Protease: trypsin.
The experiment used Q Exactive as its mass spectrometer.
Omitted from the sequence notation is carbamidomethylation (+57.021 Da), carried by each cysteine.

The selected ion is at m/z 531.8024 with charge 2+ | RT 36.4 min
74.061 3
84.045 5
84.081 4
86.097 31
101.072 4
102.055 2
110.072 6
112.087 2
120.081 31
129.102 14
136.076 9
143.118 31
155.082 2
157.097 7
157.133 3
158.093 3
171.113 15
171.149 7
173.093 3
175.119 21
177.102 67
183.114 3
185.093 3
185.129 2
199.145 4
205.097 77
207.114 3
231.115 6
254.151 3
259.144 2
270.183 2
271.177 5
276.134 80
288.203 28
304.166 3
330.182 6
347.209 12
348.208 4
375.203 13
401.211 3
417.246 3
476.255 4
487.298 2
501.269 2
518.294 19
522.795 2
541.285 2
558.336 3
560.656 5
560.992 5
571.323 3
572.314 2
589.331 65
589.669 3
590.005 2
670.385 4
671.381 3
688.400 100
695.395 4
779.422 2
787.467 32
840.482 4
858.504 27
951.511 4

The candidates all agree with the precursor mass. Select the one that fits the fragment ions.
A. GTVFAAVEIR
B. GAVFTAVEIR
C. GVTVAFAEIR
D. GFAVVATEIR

Candidate D. The number of matched b and y ions is 4 for A, 6 for B, 4 for C and 11 for D.

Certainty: high
Peak assignments: 74.061 T immonium, 84.045 E-H2O immonium, 86.097 L/I immonium, 102.055 E immonium, 112.087 R-NH3 immonium, 120.081 F immonium, 143.118 internal AV-CO, 155.082 internal AT-H2O, 158.093 y1-NH3, 171.113 internal AV, 171.149 internal VV-CO, 173.093 internal AT, 175.119 y1, 177.102 a2, 199.145 internal VV, 205.097 b2, 270.183 internal AVV, 271.177 y2-NH3, 276.134 b3, 288.203 y2, 347.209 a4, 375.203 b4, 417.246 y3, 501.269 y4-NH3, 518.294 y4, 522.795 precursor-H2O^2, 571.323 y5-H2O, 589.331 y5, 670.385 y6-H2O, 688.400 y6, 787.467 y7, 858.504 y8